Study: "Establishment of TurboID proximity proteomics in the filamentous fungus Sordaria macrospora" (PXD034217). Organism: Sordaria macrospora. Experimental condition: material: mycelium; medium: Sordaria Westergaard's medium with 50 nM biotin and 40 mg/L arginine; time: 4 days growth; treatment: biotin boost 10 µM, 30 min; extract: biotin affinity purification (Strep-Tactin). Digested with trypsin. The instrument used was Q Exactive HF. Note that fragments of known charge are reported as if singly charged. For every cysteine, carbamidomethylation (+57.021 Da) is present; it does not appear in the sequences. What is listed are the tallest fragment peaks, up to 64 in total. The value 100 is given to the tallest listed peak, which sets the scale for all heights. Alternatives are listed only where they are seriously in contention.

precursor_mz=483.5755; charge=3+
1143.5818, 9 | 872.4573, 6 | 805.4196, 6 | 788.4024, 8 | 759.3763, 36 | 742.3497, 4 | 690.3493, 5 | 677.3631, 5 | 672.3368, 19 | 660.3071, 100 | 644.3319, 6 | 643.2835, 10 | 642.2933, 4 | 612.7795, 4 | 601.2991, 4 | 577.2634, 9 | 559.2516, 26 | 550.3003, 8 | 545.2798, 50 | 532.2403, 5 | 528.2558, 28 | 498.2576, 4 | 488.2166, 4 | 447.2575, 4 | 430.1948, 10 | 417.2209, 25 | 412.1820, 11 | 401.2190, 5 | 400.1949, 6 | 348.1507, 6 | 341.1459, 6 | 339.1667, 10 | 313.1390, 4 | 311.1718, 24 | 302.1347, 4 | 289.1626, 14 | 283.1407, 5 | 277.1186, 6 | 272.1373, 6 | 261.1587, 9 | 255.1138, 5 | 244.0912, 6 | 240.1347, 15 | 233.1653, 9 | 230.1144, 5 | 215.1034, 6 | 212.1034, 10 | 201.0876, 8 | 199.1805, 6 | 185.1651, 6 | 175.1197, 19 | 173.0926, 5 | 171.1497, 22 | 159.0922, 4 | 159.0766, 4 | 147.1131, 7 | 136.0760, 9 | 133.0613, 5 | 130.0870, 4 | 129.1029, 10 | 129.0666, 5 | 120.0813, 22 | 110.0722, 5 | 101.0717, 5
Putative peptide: AGTAEFLVDQQNR
How sure: very strong, 99%
Precursor error: -0.6 ppm
Share of listed intensity explained: 70%
Backbone bonds with an ion: 10 of 12
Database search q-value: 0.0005
Source protein: Pyruvate carboxylase (SMACR_05967, A0A8S8ZUM7)
Taxon: Sordaria macrospora
Precursor neutral mass: 1447.705 Da
Order not fixed by the main ion series: A1-G2, A4-E5
Labelled peaks: {"y5": 660.31, "y4": 545.28, "y6": 759.38, "y4-NH3": 528.26, "b6-H2O": 559.25, "y3": 417.22, "immonium F": 120.08, "b7-H2O": 672.34, "y1": 175.12, "y2": 289.16, "b5-H2O": 412.18, "y5-NH3": 643.28, "b3-H2O": 212.10, "b5": 430.19, "b6": 577.26, "internal FL-CO": 233.17, "internal FL": 261.16, "internal AE": 201.09, "internal DQ": 244.09, "y7": 872.46, "internal EF": 277.12, "internal VD": 215.10, "y2-NH3": 272.14, "y3-NH3": 400.19, "internal TA": 173.09, "b7": 690.35, "b4-H2O": 283.14, "a2": 101.07, "b3": 230.11, "b2": 129.07, "y5-H2O": 642.29, "y10-H2O++": 601.30, "internal TAE": 302.13, "internal GT": 159.08, "y6-NH3": 742.35}